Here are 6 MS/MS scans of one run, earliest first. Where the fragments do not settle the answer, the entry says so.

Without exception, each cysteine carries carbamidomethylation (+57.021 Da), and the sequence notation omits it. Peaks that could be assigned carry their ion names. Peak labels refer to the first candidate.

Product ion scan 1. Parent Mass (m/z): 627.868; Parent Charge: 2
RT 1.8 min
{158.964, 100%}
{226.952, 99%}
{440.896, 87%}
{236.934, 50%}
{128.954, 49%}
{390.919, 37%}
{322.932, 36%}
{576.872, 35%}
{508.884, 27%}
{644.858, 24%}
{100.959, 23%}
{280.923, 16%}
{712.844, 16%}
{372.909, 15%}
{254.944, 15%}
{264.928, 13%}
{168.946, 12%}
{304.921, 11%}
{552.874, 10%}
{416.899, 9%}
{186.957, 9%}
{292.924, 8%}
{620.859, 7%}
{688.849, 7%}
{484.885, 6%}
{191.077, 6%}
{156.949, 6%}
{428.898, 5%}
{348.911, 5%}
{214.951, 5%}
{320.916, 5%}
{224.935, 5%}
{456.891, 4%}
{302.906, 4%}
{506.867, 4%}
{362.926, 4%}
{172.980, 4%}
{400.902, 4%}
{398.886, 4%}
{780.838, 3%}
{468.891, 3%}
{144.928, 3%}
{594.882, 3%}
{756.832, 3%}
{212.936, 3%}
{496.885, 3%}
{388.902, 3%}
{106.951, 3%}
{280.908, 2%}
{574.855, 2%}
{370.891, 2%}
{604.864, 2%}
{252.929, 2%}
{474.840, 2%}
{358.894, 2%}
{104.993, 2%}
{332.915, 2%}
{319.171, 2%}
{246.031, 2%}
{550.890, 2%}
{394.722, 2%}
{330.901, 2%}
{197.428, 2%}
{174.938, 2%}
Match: no confident match

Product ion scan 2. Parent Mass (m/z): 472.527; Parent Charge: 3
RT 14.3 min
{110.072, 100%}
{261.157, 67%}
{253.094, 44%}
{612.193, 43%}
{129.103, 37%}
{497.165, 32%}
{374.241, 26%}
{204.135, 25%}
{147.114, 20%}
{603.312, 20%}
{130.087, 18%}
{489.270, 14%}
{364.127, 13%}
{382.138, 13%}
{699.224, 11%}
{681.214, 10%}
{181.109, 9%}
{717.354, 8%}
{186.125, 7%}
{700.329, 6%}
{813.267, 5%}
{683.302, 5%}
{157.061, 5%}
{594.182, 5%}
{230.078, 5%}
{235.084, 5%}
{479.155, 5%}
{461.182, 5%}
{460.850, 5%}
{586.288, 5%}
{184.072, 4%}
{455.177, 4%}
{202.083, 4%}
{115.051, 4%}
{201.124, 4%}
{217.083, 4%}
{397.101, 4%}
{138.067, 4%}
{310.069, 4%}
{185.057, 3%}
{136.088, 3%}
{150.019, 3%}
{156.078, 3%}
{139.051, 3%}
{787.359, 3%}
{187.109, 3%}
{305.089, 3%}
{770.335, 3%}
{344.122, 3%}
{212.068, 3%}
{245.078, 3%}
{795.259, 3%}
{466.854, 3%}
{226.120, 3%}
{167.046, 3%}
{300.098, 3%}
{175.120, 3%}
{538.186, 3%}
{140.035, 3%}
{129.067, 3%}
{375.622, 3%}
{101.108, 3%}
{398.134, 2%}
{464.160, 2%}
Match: unknown

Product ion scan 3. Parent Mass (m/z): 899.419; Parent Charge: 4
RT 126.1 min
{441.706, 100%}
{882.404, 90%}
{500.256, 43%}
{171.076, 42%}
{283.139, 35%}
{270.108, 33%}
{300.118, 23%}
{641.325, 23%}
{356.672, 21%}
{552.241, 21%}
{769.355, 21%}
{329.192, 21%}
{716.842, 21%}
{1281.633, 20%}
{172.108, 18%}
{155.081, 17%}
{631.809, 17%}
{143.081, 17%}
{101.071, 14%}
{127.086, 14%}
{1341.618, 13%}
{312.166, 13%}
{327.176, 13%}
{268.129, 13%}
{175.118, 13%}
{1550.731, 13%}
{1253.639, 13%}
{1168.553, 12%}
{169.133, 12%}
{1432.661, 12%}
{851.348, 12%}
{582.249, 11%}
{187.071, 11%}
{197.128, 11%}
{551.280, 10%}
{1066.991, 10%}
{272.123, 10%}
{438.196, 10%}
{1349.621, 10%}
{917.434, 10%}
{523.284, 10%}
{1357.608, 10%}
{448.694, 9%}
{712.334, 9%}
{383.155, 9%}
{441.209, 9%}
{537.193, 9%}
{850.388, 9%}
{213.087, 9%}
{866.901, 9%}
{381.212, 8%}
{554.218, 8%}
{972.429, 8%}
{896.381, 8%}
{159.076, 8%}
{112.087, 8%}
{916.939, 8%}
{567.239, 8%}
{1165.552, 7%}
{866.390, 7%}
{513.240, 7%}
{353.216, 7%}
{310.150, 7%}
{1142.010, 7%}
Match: unassigned

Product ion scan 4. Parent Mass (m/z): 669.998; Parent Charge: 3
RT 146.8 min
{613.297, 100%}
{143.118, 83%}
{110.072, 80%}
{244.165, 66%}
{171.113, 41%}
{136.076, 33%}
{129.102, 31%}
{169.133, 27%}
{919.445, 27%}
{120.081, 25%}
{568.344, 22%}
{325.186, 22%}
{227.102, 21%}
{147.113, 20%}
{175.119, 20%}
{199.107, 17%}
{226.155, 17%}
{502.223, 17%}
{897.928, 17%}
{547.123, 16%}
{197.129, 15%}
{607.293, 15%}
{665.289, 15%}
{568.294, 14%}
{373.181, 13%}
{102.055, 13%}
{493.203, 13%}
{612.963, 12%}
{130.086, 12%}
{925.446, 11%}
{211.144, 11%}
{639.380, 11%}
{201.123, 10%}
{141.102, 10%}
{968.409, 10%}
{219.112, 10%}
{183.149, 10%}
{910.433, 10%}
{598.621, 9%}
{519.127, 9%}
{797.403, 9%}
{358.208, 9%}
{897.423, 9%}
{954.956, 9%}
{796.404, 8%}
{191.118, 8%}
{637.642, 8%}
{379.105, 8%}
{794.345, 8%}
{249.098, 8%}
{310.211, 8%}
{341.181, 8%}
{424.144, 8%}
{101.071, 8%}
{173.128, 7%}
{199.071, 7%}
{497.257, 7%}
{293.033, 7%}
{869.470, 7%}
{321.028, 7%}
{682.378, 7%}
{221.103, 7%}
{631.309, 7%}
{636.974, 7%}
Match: no confident match
A peptide near this m/z would explain some peaks: RTDEYQSSLEDLANAHR [z=3] - 175.12 [y1], 373.18 [b3], 497.26 [y4], 502.22 [b4], 568.29 [y5], 665.29 [b5], 796.40 [y7], 925.45 [y8]

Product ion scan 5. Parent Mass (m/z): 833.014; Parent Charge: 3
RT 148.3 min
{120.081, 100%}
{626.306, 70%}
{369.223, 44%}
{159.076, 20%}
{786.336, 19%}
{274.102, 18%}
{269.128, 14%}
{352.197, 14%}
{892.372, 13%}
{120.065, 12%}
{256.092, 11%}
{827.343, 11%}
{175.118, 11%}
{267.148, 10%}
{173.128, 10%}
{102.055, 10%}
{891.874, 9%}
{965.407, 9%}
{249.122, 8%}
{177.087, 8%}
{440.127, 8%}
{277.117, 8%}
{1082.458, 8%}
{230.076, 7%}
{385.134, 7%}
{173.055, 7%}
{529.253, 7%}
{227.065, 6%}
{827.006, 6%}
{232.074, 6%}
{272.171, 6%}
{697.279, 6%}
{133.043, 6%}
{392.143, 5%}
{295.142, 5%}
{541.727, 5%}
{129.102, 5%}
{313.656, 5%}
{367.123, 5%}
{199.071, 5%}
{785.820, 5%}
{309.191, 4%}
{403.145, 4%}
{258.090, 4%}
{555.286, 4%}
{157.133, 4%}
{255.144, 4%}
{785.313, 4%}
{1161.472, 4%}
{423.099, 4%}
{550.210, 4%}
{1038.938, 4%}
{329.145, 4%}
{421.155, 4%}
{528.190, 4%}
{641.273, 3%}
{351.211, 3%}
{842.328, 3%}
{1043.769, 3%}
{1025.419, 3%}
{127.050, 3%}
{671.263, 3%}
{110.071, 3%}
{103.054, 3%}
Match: no peptide assigned

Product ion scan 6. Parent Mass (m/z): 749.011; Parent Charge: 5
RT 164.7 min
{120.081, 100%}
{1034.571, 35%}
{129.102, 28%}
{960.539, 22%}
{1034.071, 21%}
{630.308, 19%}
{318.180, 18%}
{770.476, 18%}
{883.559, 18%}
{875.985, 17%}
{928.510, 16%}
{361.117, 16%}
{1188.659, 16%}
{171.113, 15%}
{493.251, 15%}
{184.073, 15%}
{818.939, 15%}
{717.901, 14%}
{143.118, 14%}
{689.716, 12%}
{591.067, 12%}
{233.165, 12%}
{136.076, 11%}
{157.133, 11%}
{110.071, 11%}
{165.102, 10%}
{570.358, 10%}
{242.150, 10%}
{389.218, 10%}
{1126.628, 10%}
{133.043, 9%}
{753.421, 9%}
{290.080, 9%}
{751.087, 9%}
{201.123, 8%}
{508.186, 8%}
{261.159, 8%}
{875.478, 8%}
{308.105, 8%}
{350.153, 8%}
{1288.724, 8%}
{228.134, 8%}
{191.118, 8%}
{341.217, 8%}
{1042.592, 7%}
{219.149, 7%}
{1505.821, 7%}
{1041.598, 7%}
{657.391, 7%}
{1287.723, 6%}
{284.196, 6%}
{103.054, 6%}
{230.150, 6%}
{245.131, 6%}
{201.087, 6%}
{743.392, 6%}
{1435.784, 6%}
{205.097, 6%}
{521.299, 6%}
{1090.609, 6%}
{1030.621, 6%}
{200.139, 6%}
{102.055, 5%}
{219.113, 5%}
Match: no reliable match

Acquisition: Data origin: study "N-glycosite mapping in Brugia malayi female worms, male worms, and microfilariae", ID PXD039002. Sample species: Brugia malayi. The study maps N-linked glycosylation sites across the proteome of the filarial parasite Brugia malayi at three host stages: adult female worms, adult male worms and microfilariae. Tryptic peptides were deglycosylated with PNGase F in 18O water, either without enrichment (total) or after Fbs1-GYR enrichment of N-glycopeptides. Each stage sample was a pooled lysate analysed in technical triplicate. Sample details: material: whole worms; time: adult male; treatment: PNGase F deglycosylation in 18O water; extract: total tryptic peptides (no enrichment). The sample was digested using trypsin. Instrument | Q Exactive.